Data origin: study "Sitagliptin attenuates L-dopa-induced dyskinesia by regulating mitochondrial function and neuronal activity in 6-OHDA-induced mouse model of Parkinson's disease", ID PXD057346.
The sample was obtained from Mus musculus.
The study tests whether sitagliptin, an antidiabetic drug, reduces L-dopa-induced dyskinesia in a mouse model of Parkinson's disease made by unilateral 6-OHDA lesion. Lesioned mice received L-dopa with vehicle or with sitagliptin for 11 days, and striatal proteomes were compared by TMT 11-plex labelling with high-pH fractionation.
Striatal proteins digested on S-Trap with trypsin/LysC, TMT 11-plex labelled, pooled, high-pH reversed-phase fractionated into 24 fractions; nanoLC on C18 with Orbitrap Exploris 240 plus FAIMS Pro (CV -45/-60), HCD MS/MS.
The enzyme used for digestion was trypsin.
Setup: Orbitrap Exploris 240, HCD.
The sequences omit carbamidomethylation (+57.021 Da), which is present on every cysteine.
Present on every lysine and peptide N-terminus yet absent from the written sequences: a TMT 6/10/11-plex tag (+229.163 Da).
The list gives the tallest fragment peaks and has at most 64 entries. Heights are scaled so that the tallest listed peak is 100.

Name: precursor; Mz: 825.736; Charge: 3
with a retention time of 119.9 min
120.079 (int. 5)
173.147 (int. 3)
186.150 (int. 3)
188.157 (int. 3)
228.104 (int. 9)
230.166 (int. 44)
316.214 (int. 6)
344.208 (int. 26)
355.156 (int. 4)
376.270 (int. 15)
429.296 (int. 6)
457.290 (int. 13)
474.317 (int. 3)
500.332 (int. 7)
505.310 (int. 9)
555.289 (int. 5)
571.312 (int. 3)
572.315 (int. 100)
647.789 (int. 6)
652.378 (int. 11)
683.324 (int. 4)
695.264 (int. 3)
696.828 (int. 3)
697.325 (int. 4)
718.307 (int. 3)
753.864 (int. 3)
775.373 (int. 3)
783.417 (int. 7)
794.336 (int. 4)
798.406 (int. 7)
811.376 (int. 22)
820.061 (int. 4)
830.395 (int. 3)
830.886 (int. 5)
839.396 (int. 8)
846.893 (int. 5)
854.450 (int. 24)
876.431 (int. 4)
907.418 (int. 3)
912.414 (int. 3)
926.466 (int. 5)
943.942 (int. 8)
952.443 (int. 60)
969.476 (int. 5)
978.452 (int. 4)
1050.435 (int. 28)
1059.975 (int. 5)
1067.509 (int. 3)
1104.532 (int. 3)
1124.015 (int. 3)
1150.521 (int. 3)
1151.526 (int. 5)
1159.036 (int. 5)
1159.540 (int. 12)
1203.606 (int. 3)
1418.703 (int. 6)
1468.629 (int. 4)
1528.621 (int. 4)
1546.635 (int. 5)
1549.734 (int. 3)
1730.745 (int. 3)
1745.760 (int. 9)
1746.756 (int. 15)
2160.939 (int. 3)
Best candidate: NLDPEQMSQVLDAMFEK with a sodium ion in place of a proton (+21.982 Da) (unlocalised) [0.90]
Source protein: cAMP-dependent protein kinase type II-beta regulatory subunit (Prkar2b, P31324); Residues: 155-171; Species: Mus musculus
Peak identities:
120.079 (int. 5) "imm F"
173.147 (int. 3) "unassigned"
186.150 (int. 3) "unassigned"
188.157 (int. 3) "unassigned"
228.104 (int. 9) "unassigned"
230.166 (int. 44) "whole tag"
316.214 (int. 6) "a1"
344.208 (int. 26) "b1"
355.156 (int. 4) "int. PEQ"
376.270 (int. 15) "y1"
429.296 (int. 6) "a2"
457.290 (int. 13) "b2"
474.317 (int. 3) "unassigned"
500.332 (int. 7) "unassigned"
505.310 (int. 9) "y2"
555.289 (int. 5) "b3-NH3"
571.312 (int. 3) "unassigned"
572.315 (int. 100) "b3"
647.789 (int. 6) "unassigned"
652.378 (int. 11) "y3"
683.324 (int. 4) "unassigned"
695.264 (int. 3) "unassigned"
696.828 (int. 3) "unassigned"
697.325 (int. 4) "unassigned"
718.307 (int. 3) "unassigned"
753.864 (int. 3) "unassigned"
775.373 (int. 3) "y11^2+"
783.417 (int. 7) "y4"
794.336 (int. 4) "unassigned"
798.406 (int. 7) "b5"
811.376 (int. 22) "unassigned"
820.061 (int. 4) "prec-NH3^3+"
830.395 (int. 3) "y12-H2O^2+"
830.886 (int. 5) "y12-NH3^2+"
839.396 (int. 8) "y12^2+"
846.893 (int. 5) "unassigned"
854.450 (int. 24) "y5"
876.431 (int. 4) "unassigned"
907.418 (int. 3) "unassigned"
912.414 (int. 3) "unassigned"
926.466 (int. 5) "b6"
943.942 (int. 8) "unassigned"
952.443 (int. 60) "y14^2+"
969.476 (int. 5) "unassigned"
978.452 (int. 4) "unassigned"
1050.435 (int. 28) "unassigned"
1059.975 (int. 5) "unassigned"
1067.509 (int. 3) "unassigned"
1104.532 (int. 3) "y7"
1124.015 (int. 3) "unassigned"
1150.521 (int. 3) "unassigned"
1151.526 (int. 5) "unassigned"
1159.036 (int. 5) "unassigned"
1159.540 (int. 12) "unassigned"
1203.606 (int. 3) "y8"
1418.703 (int. 6) "y10"
1468.629 (int. 4) "unassigned"
1528.621 (int. 4) "unassigned"
1546.635 (int. 5) "unassigned"
1549.734 (int. 3) "y11"
1730.745 (int. 3) "unassigned"
1745.760 (int. 9) "unassigned"
1746.756 (int. 15) "unassigned"
2160.939 (int. 3) "unassigned"